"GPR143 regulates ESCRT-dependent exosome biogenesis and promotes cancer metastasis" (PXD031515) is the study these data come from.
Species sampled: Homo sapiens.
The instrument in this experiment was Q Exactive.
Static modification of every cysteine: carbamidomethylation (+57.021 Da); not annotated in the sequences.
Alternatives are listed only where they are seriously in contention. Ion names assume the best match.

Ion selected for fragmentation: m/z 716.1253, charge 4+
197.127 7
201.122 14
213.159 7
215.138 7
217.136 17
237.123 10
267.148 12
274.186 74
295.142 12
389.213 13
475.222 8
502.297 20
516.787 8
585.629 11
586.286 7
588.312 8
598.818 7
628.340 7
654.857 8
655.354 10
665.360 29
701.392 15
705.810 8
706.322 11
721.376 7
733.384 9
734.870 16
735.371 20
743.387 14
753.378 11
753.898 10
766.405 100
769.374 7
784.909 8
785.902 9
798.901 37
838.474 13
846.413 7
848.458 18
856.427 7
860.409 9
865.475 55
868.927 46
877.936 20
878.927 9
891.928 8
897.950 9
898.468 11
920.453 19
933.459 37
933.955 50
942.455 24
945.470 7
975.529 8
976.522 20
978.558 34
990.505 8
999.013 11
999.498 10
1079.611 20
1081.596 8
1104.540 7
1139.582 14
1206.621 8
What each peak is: int. TL-H2O (197.127); int. VT (201.122); int. LV (213.159); int. TL (215.138); y2+ (274.186); y3+ (389.213); y4+ (502.297); b10++ (516.787); b6+ (628.340); b12++ (654.857); b12++ isotope (655.354); y5+ (665.360); b13++ (734.870); b13++ isotope (735.371); y6+ (766.405); b14++ (798.901); b8+ (838.474); y7-NH3+ (848.458); y7+ (865.475); b15++ (891.928); b16-H2O++ (933.459); b16-NH3++ (933.955); b16++ (942.455); b9+ (975.529); y8+ (978.558); b17-NH3++ (990.505); b17++ (999.013); b17++ isotope (999.498); y9+ (1079.611)
Top hit: TEAGRLPLHGYLCQWTLVTYLDVR (firm)
PTMs: only the fixed ones; Share of listed intensity explained: 63%; Protein: Mitochondrial Rho GTPase 2 (RHOT2, Q8IXI1); Residues: 351-374; Taxon: Homo sapiens; Precursor neutral mass: 2860.472 Da